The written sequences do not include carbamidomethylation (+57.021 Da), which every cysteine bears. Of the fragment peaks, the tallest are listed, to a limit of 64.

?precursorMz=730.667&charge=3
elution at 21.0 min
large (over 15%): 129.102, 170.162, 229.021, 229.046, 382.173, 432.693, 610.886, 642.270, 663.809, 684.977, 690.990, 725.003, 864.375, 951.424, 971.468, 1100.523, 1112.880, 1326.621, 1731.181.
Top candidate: KCHAEHTPEEEIDHTGAKT
Assignment confidence: high
Chemical formula: C90H140N28O34S
Theoretical neutral mass: 2188.9807 Da
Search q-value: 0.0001
Source protein: Heat shock 70 kDa protein 4L (HSPA4L, O95757)
Location: 539-557
Order not shown by the fragments: K1-C2, H3-H6, P8-E9, E11-T19
Peak assignments: parent-NH3^3 = 725.00, y12 = 1326.62, b7^2 = 432.69, y12^2 = 663.81, b7 = 864.38, y17^2 = 951.42, y9 = 971.47, y10 = 1100.52, b6^2 = 382.17

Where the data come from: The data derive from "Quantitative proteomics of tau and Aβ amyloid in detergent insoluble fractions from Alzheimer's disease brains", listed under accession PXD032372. The sample material stems from Homo sapiens. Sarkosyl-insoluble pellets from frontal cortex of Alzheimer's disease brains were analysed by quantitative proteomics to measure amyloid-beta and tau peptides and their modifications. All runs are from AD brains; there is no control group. Sample conditions: material: frontal cortex; clinical group: Alzheimer's disease. Digest: Lys-N. Setup: Orbitrap Eclipse, HCD.